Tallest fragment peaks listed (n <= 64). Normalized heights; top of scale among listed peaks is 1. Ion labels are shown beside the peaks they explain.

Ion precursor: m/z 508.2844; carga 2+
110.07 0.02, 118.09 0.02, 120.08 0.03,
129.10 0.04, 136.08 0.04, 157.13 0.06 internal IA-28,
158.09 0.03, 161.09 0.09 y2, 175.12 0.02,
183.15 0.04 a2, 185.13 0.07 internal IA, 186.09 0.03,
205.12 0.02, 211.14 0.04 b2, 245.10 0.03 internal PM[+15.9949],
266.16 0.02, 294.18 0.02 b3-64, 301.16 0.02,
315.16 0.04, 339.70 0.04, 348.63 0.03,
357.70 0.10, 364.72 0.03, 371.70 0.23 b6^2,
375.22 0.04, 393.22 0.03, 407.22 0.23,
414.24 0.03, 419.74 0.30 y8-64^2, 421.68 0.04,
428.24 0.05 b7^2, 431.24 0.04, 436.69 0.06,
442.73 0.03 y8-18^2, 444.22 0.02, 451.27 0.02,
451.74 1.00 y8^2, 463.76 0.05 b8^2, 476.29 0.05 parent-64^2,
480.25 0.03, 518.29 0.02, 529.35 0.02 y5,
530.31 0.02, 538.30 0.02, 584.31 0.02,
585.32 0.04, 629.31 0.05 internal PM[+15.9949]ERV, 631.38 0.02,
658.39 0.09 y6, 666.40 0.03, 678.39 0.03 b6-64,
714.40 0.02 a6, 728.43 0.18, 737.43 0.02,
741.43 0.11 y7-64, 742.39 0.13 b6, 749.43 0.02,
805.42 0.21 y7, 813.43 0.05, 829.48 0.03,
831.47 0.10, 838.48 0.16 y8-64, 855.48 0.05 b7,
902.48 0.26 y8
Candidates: {"IPM[+15.9949]ERVIAA": "confident, 99%"}
PTMs: oxidation on M3
Elemental formula: C44H78N12O13S
Calculated monoisotopic mass: 1014.5532 Da
Precursor mass error: +1.0 ppm
Backbone bonds with an ion: 7 of 8
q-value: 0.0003
Species: Homo sapiens

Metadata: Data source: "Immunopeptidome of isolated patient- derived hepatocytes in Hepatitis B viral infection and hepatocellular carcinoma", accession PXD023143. The specimen is from Homo sapiens. Sample details: extract: HLA-I bound peptides (immunoprecipitation). Protease: none. The instrument was Orbitrap Fusion Lumos, and the fragmentation method was HCD.